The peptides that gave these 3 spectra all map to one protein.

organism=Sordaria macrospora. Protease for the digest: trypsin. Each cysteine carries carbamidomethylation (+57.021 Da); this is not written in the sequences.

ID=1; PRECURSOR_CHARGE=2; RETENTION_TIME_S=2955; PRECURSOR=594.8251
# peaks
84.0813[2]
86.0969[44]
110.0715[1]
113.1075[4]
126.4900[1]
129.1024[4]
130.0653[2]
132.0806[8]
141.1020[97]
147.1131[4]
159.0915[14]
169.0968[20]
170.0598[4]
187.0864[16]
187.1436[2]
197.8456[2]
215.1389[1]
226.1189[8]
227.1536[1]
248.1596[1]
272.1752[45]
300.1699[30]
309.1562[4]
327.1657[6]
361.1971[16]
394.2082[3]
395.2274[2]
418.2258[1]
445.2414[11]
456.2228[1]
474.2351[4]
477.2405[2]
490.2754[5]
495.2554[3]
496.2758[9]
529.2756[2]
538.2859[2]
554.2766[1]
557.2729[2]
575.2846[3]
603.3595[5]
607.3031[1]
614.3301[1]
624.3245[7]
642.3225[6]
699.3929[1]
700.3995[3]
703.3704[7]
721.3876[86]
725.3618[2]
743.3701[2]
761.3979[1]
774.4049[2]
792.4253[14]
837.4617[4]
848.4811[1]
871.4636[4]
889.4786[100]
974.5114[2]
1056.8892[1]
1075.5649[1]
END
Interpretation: IWPAPQTFTK
Certainty: very high
Explained peaks:
84.0813  imm K-NH3
86.0969  imm L/I
129.1024  y1-H2O
141.1020  int PA-CO
147.1131  y1
159.0915  imm W
169.0968  int PA
226.1189  int PQ
248.1596  y2
272.1752  a2
300.1699  b2
309.1562  int PQT-H2O
327.1657  int PQT
361.1971  y6(2+)
394.2082  int PAPQ
395.2274  y3
445.2414  y8(2+)
474.2351  int PQTF
495.2554  int PAPQT
496.2758  y4
529.2756  y9-H2O(2+)
538.2859  y9(2+)
575.2846  int PQTFT
607.3031  y5-NH3
642.3225  int PAPQTF
703.3704  y6-H2O
721.3876  y6
774.4049  y7-H2O
792.4253  y7
871.4636  y8-H2O
889.4786  y8
1075.5649  y9

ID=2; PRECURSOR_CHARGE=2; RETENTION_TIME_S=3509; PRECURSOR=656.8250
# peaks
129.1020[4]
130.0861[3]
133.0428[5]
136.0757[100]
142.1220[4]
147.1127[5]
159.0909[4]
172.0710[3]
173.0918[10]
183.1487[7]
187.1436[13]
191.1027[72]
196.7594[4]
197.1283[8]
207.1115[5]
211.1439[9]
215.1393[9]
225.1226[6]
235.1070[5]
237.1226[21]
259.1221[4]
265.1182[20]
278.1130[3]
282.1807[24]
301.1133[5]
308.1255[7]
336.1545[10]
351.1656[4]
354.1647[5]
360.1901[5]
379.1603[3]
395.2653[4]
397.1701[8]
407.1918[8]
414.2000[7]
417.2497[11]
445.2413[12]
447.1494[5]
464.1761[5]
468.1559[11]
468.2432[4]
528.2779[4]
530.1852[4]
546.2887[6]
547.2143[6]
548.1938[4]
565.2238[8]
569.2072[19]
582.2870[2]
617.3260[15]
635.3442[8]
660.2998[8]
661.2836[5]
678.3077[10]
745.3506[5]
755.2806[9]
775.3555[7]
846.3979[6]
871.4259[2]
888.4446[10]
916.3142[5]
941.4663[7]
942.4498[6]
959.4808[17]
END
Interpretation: ITYNGEPLAYTA
Certainty: very high
Explained peaks:
136.0757  imm Y
172.0710  int NG
173.0918  y2-H2O
183.1487  int PL-CO
187.1436  a2
191.1027  y2
197.1283  b2-H2O
207.1115  int AY-CO
211.1439  int PL
215.1393  b2
235.1070  int AY
237.1226  int TY-CO
265.1182  int TY
278.1130  int YN
282.1807  int PLA
301.1133  int NGE
336.1545  y3-H2O
354.1647  y3
360.1901  b3-H2O
379.1603  int TYN
407.1918  y4-H2O
445.2413  int PLAY
464.1761  int YNGE
546.2887  int PLAYT
617.3260  y6-H2O
635.3442  y6
660.2998  b6-H2O
661.2836  b6-NH3
678.3077  b6
775.3555  b7
871.4259  b8-NH3
888.4446  b8
941.4663  b9-H2O
942.4498  b9-NH3
959.4808  b9

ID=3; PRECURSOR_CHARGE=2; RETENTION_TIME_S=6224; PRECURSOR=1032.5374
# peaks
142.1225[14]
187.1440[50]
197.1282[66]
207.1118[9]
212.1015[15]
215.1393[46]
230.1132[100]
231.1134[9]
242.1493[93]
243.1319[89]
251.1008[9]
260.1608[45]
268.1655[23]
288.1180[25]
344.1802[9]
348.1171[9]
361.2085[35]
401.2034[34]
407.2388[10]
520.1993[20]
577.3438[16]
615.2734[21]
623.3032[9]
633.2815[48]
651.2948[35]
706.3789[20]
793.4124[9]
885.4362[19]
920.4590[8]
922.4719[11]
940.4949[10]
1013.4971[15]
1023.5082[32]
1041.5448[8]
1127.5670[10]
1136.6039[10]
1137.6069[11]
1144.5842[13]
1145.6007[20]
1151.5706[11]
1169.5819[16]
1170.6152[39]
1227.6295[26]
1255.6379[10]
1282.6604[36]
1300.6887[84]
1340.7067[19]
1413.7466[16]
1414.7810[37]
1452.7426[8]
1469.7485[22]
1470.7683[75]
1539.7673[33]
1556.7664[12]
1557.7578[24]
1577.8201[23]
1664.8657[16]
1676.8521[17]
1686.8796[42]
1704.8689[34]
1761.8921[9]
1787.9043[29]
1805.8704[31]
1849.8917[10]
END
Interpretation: LTADSYIGVLHGLESFTQL
Certainty: very high
Explained peaks:
187.1440  a2
197.1282  b2-H2O
212.1015  int TQ-H2O
215.1393  b2
230.1132  int TQ
242.1493  y2-H2O
243.1319  y2-NH3
251.1008  int SY
260.1608  y2
268.1655  b3-H2O
288.1180  int TAD
344.1802  y3-NH3
361.2085  y3
401.2034  b4
407.2388  int GVLH
623.3032  a6
633.2815  b6-H2O
651.2948  b6
920.4590  b9
1013.4971  y9-H2O
1023.5082  parent-H2O(2+)
1127.5670  y10-NH3
1144.5842  y10
1170.6152  b11
1227.6295  b12
1282.6604  y12-H2O
1300.6887  y12
1340.7067  b13
1413.7466  y13
1469.7485  b14
1556.7664  b15
1761.8921  y16-NH3
1849.8917  y17

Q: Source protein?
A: Beta-hexosaminidase (SMACR_04610, A0A8S9A4X4).

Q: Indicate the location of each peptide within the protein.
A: IWPAPQTFTK (24-33), ITYNGEPLAYTA (46-57), LTADSYIGVLHGLESFTQL (151-169).

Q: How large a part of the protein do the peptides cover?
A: Sequence coverage: 41/587 residues, 7%.